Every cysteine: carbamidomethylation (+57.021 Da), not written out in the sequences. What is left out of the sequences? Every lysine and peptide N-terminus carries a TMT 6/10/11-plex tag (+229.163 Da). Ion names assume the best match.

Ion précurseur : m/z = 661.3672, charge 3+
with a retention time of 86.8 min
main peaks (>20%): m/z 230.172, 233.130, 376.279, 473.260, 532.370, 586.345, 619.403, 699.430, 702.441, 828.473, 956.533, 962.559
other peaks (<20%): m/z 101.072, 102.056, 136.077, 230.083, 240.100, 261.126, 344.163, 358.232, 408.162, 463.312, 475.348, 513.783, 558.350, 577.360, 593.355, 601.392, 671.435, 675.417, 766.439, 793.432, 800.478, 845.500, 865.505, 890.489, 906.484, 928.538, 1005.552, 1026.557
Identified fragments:
* 101.07 = immonium Q
* 102.06 = immonium E
* 136.08 = immonium Y
* 230.17 = cleaved tag
* 233.13 = internal-PY-CO
* 261.13 = internal-PY
* 358.23 = b2
* 376.28 = y1
* 408.16 = internal-PYM(+15.99)
* 473.26 = b3
* 475.35 = y2
* 513.78 = y7++
* 532.37 = y3
* 558.35 = a4
* 586.35 = b4
* 601.39 = y4-H2O
* 619.40 = y4
* 671.44 = a5
* 699.43 = b5
* 702.44 = y5-CH4SO
* 766.44 = y5
* 800.48 = a6
* 828.47 = b6
* 865.51 = y6-CH4SO
* 928.54 = a7
* 956.53 = b7
* 962.56 = y7-CH4SO
* 1026.56 = y7
Peptide matches:
- GADLLEQPYM(+15.99)SGVK, probability 0.99
Formula: C82[13C]8H146N18[15N]2O27S
Theoretical neutral mass: 1981.0596 Da
Intensity explained: 90%
Protein's organism: Desulfitobacterium hafniense
Residues whose order the peaks leave open: G1-A2, P8-Y9

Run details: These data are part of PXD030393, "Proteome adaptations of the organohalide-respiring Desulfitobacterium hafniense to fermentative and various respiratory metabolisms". The sample material stems from Desulfitobacterium hafniense DCB-2. The sample: strain: DCB-2; material: cells; extract: OFF-Gel peptide fraction; fraction: 02. Proteins were digested with trypsin. Which instrument and fragmentation? Orbitrap Fusion Lumos and HCD.